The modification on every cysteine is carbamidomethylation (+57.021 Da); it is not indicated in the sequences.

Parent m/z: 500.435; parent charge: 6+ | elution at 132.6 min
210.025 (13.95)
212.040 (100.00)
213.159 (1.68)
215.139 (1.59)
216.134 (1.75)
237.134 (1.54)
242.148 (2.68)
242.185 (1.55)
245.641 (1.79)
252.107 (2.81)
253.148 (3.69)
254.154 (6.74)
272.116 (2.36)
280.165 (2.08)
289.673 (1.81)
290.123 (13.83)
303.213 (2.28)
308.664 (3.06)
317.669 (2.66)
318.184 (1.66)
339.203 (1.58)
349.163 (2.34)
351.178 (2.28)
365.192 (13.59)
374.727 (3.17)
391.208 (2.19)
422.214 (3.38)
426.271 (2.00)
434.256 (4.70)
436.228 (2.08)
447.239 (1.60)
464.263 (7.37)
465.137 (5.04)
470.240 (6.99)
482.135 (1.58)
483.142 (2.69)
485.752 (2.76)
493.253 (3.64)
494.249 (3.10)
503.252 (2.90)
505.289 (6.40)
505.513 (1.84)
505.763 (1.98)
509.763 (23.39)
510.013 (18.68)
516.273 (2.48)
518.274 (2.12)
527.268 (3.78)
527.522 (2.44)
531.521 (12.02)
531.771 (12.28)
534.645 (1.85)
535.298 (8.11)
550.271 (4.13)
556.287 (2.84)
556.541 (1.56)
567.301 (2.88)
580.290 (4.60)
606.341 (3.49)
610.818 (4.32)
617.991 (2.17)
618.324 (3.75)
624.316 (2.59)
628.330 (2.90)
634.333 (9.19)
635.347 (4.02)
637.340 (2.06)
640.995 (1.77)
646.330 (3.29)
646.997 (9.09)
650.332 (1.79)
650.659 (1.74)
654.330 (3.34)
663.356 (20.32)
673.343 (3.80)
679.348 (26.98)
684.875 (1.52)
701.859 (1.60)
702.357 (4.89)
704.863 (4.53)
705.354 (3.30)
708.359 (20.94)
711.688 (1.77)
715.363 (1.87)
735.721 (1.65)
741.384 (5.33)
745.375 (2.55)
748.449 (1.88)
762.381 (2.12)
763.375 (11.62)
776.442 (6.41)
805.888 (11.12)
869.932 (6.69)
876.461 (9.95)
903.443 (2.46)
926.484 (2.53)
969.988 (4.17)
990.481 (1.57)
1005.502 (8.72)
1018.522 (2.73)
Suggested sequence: LNHVAAGLVSPSLKSDTSSKEIEEAMKR
Conf.: very high
Modified residues: none
Theoretical neutral mass: 2996.5601 Da
Matched intensity: 49%
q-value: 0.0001
Stretches of unproven order: L1-H3, K27-R28
Interpreted peaks:
m/z 303.213: y2+
m/z 434.256: y3+
m/z 505.289: y4+
m/z 253.148: y4++
m/z 634.333: y5+
m/z 317.669: y5++
m/z 763.375: y6+
m/z 876.461: y7+
m/z 1005.502: y8+
m/z 503.252: y8++
m/z 567.301: y9++
m/z 610.818: y10++
m/z 654.330: y11++
m/z 704.863: y12++
m/z 470.240: y12+++
m/z 762.381: y13++
m/z 805.888: y14++
m/z 869.932: y15++
m/z 580.290: y15+++
m/z 926.484: y16++
m/z 617.991: y16+++
m/z 969.988: y17++
m/z 646.997: y17+++
m/z 1018.522: y18++
m/z 679.348: y18+++
m/z 708.359: y19+++
m/z 741.384: y20+++
m/z 365.192: b3+
m/z 464.263: b4+
m/z 535.298: b5+
m/z 606.341: b6+
m/z 663.356: b7+
m/z 776.442: b8+
m/z 308.664: y5-H2O++
m/z 745.375: y6-H2O+
m/z 494.249: y8-H2O++
m/z 447.239: b4-NH3+
m/z 518.274: b5-NH3+
m/z 646.330: b7-NH3+
m/z 748.449: a8+
m/z 213.159: int LV
m/z 216.134: int KS
m/z 237.134: int HV
m/z 242.148: int VAA
m/z 242.185: int LK
m/z 252.107: int NH
m/z 351.178: int NHV
m/z 422.214: int NHVA
m/z 426.271: int PSLK
m/z 628.330: int PSLKSD
m/z 618.324: y16+++ M+1

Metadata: The study covers Homo sapiens and Mus musculus. Digestion enzyme: trypsin. Instrument | Q Exactive.